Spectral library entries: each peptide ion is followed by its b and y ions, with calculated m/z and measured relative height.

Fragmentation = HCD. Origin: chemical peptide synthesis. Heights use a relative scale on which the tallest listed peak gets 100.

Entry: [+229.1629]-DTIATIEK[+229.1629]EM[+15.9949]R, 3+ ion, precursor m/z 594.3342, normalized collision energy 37
175.12/38(y1)  322.15/11(y2)  345.20/26(b1)  404.73/2(y4^2+)
446.24/30(b2)  559.33/38(b3)  630.37/41(b4)  665.90/33(b8^2+)
718.90/4(y10^2+)  730.42/100(b9^2+)  731.41/53(b5)  803.94/8(b10^2+)
844.50/14(b6)  973.54/16(b7)

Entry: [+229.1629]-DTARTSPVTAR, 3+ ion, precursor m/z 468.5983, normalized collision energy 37
175.12/68(y1)  246.16/6(y2)  272.17/21(y5^2+)  315.68/3(y6^2+)
337.20/22(b4^2+)  345.20/33(b1)  347.20/24(y3)  387.72/5(b5^2+)
431.24/38(b6^2+)  444.26/3(y8^2+)  446.24/32(b2)  479.76/10(b7^2+)
517.28/30(b3)  529.30/37(b8^2+)  530.30/83(y10^2+)  543.32/100(y5)
579.82/42(b9^2+)  615.34/25(b10^2+)  630.36/38(y6)  731.40/48(y7)
958.52/2(b7)  1158.63/2(b9)

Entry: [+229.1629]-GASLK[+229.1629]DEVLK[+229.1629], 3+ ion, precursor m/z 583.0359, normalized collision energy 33
287.19/7(b1)  358.23/7(b2)  376.28/21(y1)  445.26/5(b3)
458.31/11(b5^2+)  489.36/20(y2)  515.82/100(b6^2+)  558.34/7(b4)
580.34/52(b7^2+)  588.43/20(y3)  595.38/8(y6^2+)  629.87/33(b8^2+)
651.92/7(y7^2+)  686.42/16(b9^2+)  695.44/20(y8^2+)  717.47/38(y4)
730.96/10(y9^2+)  832.50/10(y5)

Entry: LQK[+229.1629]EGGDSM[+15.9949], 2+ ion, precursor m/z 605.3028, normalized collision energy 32
166.05/74(y1)  242.15/27(b2)  253.09/58(y2)  368.11/6(y3)
479.26/10(b7^2+)  482.16/9(y5)  522.78/7(b8^2+)  599.41/31(b3)
611.20/6(y6)  728.45/32(b4)  785.47/15(b5)  842.49/28(b6)
957.52/100(b7)  968.46/53(y7)  1044.55/30(b8)

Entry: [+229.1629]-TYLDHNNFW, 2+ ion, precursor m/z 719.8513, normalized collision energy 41
205.10/3(y1)  331.22/9(b1)  352.17/1(y2)  430.23/18(b5^2+)
487.25/13(b6^2+)  494.28/18(b2)  544.27/2(b7^2+)  607.37/13(b3)
722.39/100(b4)  859.45/4(b5)

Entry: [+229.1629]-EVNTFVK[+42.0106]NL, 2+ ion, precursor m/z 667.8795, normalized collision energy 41
132.10/3(y1)  246.14/9(y2)  359.21/39(b1)  416.25/4(y3)
458.28/31(b2)  572.32/47(b3)  673.37/100(b4)  820.44/81(b5)
919.51/34(b6)  1089.61/2(b7)

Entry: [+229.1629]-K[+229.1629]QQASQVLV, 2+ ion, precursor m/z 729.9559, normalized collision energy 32
231.17/4(y2)  457.79/5(b4^2+)  458.30/2(y4)  501.31/8(b5^2+)
565.34/77(b6^2+)  587.43/2(b1)  614.87/100(b7^2+)  671.42/59(b8^2+)
715.49/1(b2)  843.55/1(b3)  914.58/2(b4)  1001.61/2(b5)
1129.67/2(b6)  1228.74/2(b7)

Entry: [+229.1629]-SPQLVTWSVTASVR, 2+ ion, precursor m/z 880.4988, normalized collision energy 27
175.12/19(y1)  274.19/2(y2)  317.20/100(b1)  361.22/4(y3)
432.26/3(y4)  533.30/5(y5)  542.31/10(b3)  632.37/4(y6)
655.40/17(b4)  719.40/9(y7)  722.40/19(y13^2+)  754.47/21(b5)
855.51/8(b6)  905.48/8(y8)  1006.53/20(y9)  1041.59/3(b7)
1105.60/10(y10)  1128.63/1(b8)  1218.68/5(y11)  1227.69/1(b9)
1328.74/1(b10)  1346.74/1(y12)  1443.80/26(y13)

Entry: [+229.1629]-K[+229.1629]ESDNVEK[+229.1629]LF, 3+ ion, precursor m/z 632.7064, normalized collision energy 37
166.09/2(y1)  279.17/1(y2)  294.22/5(b1^2+)  358.74/13(b2^2+)
402.26/5(b3^2+)  459.77/100(b4^2+)  516.79/47(b5^2+)  566.32/18(b6^2+)
587.43/3(b1)  630.85/30(b7^2+)  636.43/18(y3)  716.47/2(b2)
765.47/18(y4)  809.47/1(b8^2+)  864.54/5(y5)  918.53/7(b4)
978.58/15(y6)  1032.57/8(b5)  1093.61/2(y7)  1131.64/4(b6)
1180.64/5(y8)  1260.68/7(b7)  1309.68/3(y9)

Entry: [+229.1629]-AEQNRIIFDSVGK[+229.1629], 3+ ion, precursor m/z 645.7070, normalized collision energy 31
414.73/11(b5^2+)  433.30/22(y2)  619.40/67(y4)  658.86/100(b9^2+)
881.49/22(y6)

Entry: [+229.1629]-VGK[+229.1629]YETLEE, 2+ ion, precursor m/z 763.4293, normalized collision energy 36
148.06/3(y1)  277.10/3(y2)  329.24/35(b1)  386.26/6(b2)
453.79/13(b4^2+)  518.32/89(b5^2+)  568.84/100(b6^2+)  625.38/66(b7^2+)
689.90/87(b8^2+)  743.52/5(b3)  1035.62/6(b5)  1136.67/3(b6)
1197.62/14(y8)

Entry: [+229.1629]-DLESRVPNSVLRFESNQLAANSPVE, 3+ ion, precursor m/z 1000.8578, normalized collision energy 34
148.06/11(y1)  247.13/37(y2)  344.18/100(y3)  345.20/74(b1)
415.73/23(b5^2+)  431.21/24(y4)  458.28/18(b2)  465.27/5(b6^2+)
587.32/40(b3)  614.33/5(b9^2+)  663.86/10(b10^2+)  720.41/5(b11^2+)
798.46/3(b12^2+)  830.46/10(b5)  887.46/13(y16^2+)  936.51/8(b14^2+)
1037.05/13(b16^2+)  1101.08/13(b17^2+)  1157.62/11(b18^2+)  1193.14/11(b19^2+)
1207.62/5(y22^2+)  1228.66/10(b20^2+)  1285.68/11(b21^2+)  1329.20/8(b22^2+)